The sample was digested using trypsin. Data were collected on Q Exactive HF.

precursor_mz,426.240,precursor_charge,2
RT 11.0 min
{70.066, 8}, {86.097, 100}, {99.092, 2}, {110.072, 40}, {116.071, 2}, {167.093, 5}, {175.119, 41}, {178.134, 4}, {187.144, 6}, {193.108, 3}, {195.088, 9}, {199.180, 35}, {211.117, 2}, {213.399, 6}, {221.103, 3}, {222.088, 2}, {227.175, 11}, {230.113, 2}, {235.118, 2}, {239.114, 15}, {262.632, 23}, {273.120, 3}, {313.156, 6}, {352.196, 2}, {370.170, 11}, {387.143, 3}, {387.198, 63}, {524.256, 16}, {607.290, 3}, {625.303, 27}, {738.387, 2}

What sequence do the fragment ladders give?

The precursor ion (m/z 426.240, charge 2+) has a neutral mass of 850.465 Da.

y series, C-terminal residue first, counted from water plus a proton (19.018):
y1 175.119: +156.101 = R
y3 387.198: +212.079 = a gap, perhaps D + P
y4 524.256: +137.058 = H
y5 625.303: +101.047 = T
y6 738.387: +113.084 = L/I
Beyond the last y ion, up to the whole peptide (MH+): 113.09 = L/I

Partial sequence: LLTH<212.079>R. Any L could be I.

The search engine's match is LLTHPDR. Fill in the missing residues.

The gap of 212.079 is PD, calculated 212.080.
Peptide mass: 850.466 Da (calculated).

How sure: 99%
Matched peaks: 70.066 is imm P, 86.097 is imm L/I, 110.072 is imm H, 175.119 is y1, 199.180 is a2, 211.117 is internal-TH-CO, 221.103 is internal-TH-H2O, 227.175 is b2, 235.118 is internal-HP, 239.114 is internal-TH, 262.632 is y4^2+, 273.120 is y2-NH3, 313.156 is y5^2+, 352.196 is internal-LTH, 370.170 is y3-NH3, 387.198 is y3, 524.256 is y4, 607.290 is y5-H2O, 625.303 is y5, 738.387 is y6